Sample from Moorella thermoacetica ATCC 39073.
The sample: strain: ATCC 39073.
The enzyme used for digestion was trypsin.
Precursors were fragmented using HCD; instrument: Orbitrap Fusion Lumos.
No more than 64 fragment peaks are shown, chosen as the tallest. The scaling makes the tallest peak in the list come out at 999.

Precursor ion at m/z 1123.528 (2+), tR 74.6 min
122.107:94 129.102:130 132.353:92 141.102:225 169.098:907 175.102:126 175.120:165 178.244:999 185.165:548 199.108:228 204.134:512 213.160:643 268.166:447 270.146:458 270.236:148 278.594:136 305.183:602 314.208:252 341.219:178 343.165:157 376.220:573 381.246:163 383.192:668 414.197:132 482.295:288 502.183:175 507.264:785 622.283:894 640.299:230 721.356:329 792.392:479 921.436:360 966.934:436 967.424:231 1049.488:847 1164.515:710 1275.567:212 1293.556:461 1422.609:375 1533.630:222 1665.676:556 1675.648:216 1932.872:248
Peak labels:
204.134  y2
305.183  y3
376.220  y4
507.264  y5
622.283  y6
721.356  y7
792.392  y8
921.436  y9
1049.488  y11
1164.515  y12
1293.556  y13
1422.609  y14
1665.676  y16
1932.872  y19
966.934  y19^2+
213.160  b2
314.208  b3
482.295  b5
129.102  y1-H2O
1275.567  y13-H2O
1533.630  y15-NH3
185.165  a2
141.102  int(PA-CO)
169.098  int(PA)
199.108  int(TP)
268.166  int(PAV)
270.146  int(TPA)
383.192  int(PAVD)
414.197  int(AVDQ)
640.299  int(PAVDQE)
Sequence: LVTPAVDQEEDGAEAVDMATGK
ID confidence: 99%
Could also be: nothing close
Theoretical neutral mass: 2245.0420 Da; Share of listed intensity explained: 83%; Bond coverage: 16 of 21